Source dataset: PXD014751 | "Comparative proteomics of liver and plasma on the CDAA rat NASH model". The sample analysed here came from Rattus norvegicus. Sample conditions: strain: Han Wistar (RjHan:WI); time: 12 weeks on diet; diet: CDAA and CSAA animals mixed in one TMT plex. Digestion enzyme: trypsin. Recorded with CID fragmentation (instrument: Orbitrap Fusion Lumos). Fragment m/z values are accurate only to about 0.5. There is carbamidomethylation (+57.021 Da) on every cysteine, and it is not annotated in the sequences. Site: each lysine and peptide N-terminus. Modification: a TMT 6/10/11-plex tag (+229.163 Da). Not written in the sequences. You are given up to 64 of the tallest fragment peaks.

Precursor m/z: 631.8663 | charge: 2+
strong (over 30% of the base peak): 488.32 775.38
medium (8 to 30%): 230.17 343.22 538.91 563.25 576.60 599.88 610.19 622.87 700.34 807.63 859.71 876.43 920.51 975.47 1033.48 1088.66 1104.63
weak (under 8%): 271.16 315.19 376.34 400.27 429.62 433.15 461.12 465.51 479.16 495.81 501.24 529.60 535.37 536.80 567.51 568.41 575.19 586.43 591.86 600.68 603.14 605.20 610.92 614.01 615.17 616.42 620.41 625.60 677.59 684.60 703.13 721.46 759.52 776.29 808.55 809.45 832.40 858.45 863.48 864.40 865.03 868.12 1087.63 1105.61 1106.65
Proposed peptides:
#1 LGYPDTVLR, high, 99%
Mods: only the fixed ones; Elemental formula: C55[13C]4H96N13[15N]O16; Theoretical neutral mass: 1261.7233 Da; Error: -4.2 ppm; Intensity explained: 56%; Bond coverage: 7 of 8; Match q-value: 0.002; Protein: Ribonuclease inhibitor (Rnh1, P29315); Position in protein: 360-368; Peptide ends: one end was not made by the enzyme; Residues whose order the peaks leave open: P4-D5
Peaks accounted for:
- y(4), 488.32
- y(6) +PD, 700.34
- y(7) +Y, 863.48
- y(8) +G, 920.51
- b(1) +L, 343.22
- b(2) +G, 400.27
- b(3) +Y, 563.25
- b(5) +PD, 775.38
- b(6) +T, 876.43
- b(7) +V, 975.47
- b(8) +L, 1088.66
- y(2)-17, 271.16
- b(6)-18, 858.45
- a(1), 315.19
- a(3), 535.37
- precursor-18^2+, 622.87
- b(5) isotope, 776.29